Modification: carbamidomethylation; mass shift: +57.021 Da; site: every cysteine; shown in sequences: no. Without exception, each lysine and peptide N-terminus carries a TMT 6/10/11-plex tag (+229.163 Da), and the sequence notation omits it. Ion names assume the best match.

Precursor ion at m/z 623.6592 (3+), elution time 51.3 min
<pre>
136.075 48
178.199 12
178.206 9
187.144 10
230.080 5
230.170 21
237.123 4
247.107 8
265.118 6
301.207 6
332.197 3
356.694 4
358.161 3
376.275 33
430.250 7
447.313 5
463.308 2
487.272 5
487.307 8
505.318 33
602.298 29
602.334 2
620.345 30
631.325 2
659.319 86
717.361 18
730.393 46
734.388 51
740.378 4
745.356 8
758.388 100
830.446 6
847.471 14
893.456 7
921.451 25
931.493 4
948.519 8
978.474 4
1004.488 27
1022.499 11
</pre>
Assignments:
y1	376.275
y2	505.318
y3	620.345
y4	734.388
y5	847.471
y6	948.519
b1	301.207
b2	430.250
b3	487.272
b4	602.298
b5	659.319
b6	758.388
b7	921.451
b8	1022.499
y2-18	487.307
y3-18	602.334
y4-17	717.361
y5-17	830.446
y6-17	931.493
b6-18	740.378
b8-18	1004.488
a5	631.325
a6	730.393
a7	893.456
internal YT-28	237.123
internal YT-18	247.107
internal YT	265.118
immonium Y	136.075
whole tag	230.170
Putative peptide: AEGDGVYTLNDEK, 0.99
Modified residues: only the fixed ones; Chemical formula: C75[13C]8H131N17[15N]2O29; Mass error: -0.6 ppm; Matched intensity: 91%; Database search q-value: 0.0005; Organism: Mus musculus; Observed mass: 1867.956 Da; Residues the ladder does not order: none

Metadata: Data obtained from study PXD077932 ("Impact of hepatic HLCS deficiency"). Material from Mus musculus was analysed. The sample: run type: fraction series; material: liver; genotype: Hlcs floxed; time: 24 h fasted; tmt mix: eGFP-injected control and iCre-injected Hlcs liver knockout; fraction: 22. The peptides result from digestion with trypsin. Instrument: Orbitrap Fusion Lumos, HCD.